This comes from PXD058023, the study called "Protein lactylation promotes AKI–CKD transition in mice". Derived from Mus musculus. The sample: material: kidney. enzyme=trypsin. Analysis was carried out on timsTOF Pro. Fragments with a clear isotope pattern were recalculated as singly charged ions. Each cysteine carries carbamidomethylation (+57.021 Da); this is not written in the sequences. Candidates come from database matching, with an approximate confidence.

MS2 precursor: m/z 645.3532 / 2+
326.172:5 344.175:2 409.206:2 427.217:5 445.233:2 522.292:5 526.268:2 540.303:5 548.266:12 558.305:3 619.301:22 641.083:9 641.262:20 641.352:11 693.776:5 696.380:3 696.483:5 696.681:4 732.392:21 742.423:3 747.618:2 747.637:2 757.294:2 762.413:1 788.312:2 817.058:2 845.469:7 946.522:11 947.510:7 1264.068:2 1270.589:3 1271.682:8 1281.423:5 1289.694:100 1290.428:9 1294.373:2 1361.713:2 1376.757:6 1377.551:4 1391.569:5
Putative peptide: EK[hydroxyisobutyryl]TLLAGDTQK
Estimated probability: 90%
Molecular formula: C55H96N14O21
Theoretical neutral mass: 1288.6874 Da
Precursor error: +3.4 ppm
Explained intensity: 60%
Bonds covered: 5 of 10
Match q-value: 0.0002
Organism: Mus musculus
Order taken from the database: E1-K2, G7-K11
Matched peaks: 548.266 = y5 | 619.301 = y6 | 732.392 = y7 | 845.469 = y8 | 946.522 = y9 | 344.175 = b2 | 445.233 = b3 | 558.305 = b4 | 742.423 = b6 | 326.172 = b2-H2O | 427.217 = b3-H2O | 540.303 = b4-H2O | 1289.694 = precursor